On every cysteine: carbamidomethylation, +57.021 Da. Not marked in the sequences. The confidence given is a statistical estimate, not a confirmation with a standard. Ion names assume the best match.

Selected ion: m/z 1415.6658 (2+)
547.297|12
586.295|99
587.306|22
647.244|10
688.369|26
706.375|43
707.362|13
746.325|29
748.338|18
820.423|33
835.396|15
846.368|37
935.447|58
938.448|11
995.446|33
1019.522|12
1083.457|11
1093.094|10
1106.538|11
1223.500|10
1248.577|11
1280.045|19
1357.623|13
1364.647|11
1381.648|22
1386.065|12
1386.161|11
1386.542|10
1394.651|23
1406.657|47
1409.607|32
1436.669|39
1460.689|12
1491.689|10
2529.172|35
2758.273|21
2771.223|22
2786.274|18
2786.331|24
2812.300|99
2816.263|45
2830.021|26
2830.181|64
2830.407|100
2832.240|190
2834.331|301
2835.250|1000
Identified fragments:
y6 586.295
b7-H2O 688.369
b7 706.375
y7 746.325
b8 820.423
b9 935.447
b13 1394.651
precursor-H2O(2+) 1406.657
y14 1436.669
y24 2529.172
Assignment: STIGTFVNDPTNFGSGLQFTCPGNGNK - fair, 65%; else STIGTFVNDPTNFGSGIQFTCPGNGNK - speculative, 25%
Mass alone cannot separate the I and L versions.
Measured neutral mass: 2829.317 Da

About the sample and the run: Sample: Chryseobacterium nematophagum. Sample details: material: culture supernatant (secreted proteins); time: overnight culture; extract: TCA precipitation. The digest was prepared with trypsin. The mass spectrometer was timsTOF HT.